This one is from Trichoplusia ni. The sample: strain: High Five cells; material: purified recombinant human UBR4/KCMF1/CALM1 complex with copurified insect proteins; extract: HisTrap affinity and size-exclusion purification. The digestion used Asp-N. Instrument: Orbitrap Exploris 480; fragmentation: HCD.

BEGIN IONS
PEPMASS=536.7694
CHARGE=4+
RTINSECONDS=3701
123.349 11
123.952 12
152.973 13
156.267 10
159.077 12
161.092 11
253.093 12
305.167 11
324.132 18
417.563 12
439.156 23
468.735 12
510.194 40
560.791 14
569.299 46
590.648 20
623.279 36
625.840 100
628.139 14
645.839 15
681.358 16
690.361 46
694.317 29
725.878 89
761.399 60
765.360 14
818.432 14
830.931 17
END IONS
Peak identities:
ion	m/z
y2 +AA	161.092
y11²⁺	569.299
y12²⁺ +L	625.840
y12³⁺	417.563
y13²⁺ +E	690.361
y14²⁺ +A	725.878
y15²⁺ +A	761.399
b3 +DAH	324.132
b4 +D	439.156
b5 +A	510.194
b6 +L	623.279
b7 +A	694.317
b8 +A	765.360
y13-H2O²⁺	681.358
a2	159.077
internal HD	253.093
Best hit: DAHDALAAELGAARAREQHAA
Confidence: 90%
Formula: C88H142N32O31 | Calculated mass: 2143.0519 Da | Mass error: -1.6 ppm | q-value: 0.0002 | Protein: Unconventional myosin-XVIIIa isoform X1 (LOC113493528, A0A7E5VGE2) | Location: 1992-2012 | Measured neutral mass: 2143.048 Da | Order taken from the database: D1-H3, G11-H19